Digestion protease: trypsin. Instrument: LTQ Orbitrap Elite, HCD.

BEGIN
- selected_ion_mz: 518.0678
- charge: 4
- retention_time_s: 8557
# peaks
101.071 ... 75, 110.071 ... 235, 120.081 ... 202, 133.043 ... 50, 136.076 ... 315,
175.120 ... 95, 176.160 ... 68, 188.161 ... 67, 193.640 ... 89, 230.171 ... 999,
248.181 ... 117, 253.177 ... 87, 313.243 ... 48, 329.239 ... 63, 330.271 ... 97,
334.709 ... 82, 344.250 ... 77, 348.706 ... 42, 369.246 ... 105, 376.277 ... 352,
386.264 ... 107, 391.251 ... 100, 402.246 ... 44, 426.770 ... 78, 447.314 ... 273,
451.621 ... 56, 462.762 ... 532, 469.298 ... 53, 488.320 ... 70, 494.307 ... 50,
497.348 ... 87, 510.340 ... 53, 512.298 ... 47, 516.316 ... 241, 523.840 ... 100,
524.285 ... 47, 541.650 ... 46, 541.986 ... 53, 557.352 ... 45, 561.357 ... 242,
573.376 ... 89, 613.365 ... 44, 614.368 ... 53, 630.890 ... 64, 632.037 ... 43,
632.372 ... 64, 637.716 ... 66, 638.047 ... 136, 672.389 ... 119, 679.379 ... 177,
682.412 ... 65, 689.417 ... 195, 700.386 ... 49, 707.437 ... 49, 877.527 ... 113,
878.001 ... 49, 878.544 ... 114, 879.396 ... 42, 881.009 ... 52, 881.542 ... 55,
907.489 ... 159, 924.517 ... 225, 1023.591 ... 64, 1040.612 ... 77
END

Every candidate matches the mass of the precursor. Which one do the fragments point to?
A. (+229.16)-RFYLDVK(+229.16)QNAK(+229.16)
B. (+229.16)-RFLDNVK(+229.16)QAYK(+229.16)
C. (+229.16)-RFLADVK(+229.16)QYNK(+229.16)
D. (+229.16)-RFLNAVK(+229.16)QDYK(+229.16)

(+229.16)-RFYLDVK(+229.16)QNAK(+229.16), listed as A.

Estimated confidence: 99%
Identified fragments:
ion	m/z
y(1)	376.277
y(2)	447.314
y(3)	561.357
y(4)	689.417
y(5)^2	523.840
y(6)^2	573.376
y(7)^2	630.890
b(1)^2	193.640
b(3)^2	348.706
b(5)	924.517
b(5)^2	462.762
b(6)	1023.591
b(6)^2	512.298
b(9)^3	541.650
y(4)-NH3	672.389
b(2)-NH3	516.316
b(3)-NH3	679.379
b(5)-NH3	907.489
b(7)-NH3^2	682.412
Imm-Q	101.071
Imm-F	120.081
Imm-Y	136.076
intact tag	230.171
b(9)^3 isotope	541.986